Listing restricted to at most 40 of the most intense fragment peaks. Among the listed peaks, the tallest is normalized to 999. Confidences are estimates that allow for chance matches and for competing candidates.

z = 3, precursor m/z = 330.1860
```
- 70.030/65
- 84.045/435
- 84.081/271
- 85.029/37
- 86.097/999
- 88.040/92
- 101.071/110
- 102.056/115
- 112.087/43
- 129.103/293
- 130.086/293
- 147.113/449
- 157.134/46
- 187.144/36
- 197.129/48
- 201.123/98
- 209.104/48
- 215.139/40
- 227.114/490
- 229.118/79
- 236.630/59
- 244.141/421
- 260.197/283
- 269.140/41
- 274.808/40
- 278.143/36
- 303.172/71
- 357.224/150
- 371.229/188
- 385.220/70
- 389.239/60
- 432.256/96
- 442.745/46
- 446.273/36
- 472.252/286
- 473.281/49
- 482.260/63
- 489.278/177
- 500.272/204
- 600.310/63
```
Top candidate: SRLDQELK (very strong)
Mods: none; Calculated monoisotopic mass: 987.5349 Da; Precursor error: +1.3 ppm; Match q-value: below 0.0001; From protein: Small ribosomal subunit protein uS4 (Rps9, Q6ZWN5); Taxon: Mus musculus; Precursor neutral mass: 987.536 Da
Assigned peaks:
84.045,imm E-H2O
84.081,imm K-NH3
86.097,imm L/I
88.040,imm D
101.071,imm Q
102.056,imm E
112.087,imm R-NH3
129.103,y1-H2O
130.086,y1-NH3
147.113,y1
201.123,int LD-CO
227.114,b2-NH3
229.118,int LD
236.630,b4++
244.141,b2
260.197,y2
357.224,b3
371.229,y3-H2O
385.220,int RLD
389.239,y3
442.745,y7-NH3++
472.252,b4
500.272,y4-NH3
600.310,b5

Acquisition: organism=Mus musculus. Lysis in 100 mM sodium carbonate; 20,000 g pellet as membrane fraction solubilised in RIPA; FASP digestion with trypsin/LysC; nano-LC C18 EASY-Spray column on Q Exactive, label-free (LFQ). The sample: strain: CT26; tumor type: colorectal cancer; extract: membrane-enriched fraction. Proteins were subjected to digestion with trypsin. Instrument = Q Exactive; fragmentation = HCD.